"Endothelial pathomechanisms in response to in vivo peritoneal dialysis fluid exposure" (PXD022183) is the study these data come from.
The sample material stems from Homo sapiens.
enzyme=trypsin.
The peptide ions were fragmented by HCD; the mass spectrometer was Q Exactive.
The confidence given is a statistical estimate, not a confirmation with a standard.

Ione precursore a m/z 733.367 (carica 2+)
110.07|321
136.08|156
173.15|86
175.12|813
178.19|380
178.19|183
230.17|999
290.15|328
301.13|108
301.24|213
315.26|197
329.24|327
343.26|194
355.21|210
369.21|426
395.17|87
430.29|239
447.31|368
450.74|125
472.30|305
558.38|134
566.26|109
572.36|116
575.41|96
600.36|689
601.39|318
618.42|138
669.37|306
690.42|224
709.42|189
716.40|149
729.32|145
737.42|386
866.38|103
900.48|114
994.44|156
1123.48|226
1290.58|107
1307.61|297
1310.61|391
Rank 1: [+229.1629]-IEQHYFEDR (high)
Bond coverage: 7 of 8
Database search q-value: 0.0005
Protein match: Metaxin-2 (MTX2, O75431)
Measured neutral mass: 1464.719 Da
Peak annotations:
y1 +R: 175.12
y2 +D: 290.15
y4 +FE: 566.26
y5 +Y: 729.32
y6 +H: 866.38
y7 +Q: 994.44
y8 +E: 1123.48
b1 +[+229.1629]-I: 343.26
b2 +E: 472.30
b3 +Q: 600.36
b4 +H: 737.42
b4²⁺: 369.21
b5 +Y: 900.48
b5²⁺: 450.74
a1: 315.26
a3: 572.36
a4: 709.42
internal-HY: 301.13
internal-EQH: 395.17
imm H: 110.07
imm Y: 136.08
whole tag: 230.17